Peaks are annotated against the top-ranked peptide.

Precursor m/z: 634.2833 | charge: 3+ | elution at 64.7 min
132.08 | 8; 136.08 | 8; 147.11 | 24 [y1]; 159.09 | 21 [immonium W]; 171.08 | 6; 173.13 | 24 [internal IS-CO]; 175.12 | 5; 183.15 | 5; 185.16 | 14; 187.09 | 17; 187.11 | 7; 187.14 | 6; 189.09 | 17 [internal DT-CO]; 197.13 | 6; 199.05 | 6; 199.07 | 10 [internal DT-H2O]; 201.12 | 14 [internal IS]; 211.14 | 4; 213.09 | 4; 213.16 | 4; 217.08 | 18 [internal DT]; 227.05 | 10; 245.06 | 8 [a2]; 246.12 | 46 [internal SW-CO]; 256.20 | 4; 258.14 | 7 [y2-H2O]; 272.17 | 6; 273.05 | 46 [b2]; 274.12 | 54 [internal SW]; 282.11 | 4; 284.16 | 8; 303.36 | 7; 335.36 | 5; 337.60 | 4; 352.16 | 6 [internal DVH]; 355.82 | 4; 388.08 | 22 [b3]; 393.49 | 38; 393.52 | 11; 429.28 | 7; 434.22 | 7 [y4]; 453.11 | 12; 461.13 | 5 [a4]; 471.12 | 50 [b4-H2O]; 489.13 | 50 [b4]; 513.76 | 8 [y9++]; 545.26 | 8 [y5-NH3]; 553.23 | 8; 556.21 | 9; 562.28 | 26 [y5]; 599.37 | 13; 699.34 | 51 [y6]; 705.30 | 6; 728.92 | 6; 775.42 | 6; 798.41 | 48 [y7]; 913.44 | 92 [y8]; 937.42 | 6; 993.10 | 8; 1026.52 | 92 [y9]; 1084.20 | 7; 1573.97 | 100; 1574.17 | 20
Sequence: C[Pyro-carbamidomethyl]EDTISWLDVHQSAEK (likely)
Precursor neutral mass: 1899.828 Da

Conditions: The sample was prepared from Schistosoma mansoni. Peptides were produced with trypsin as the protease. Data acquired on Q Exactive HF.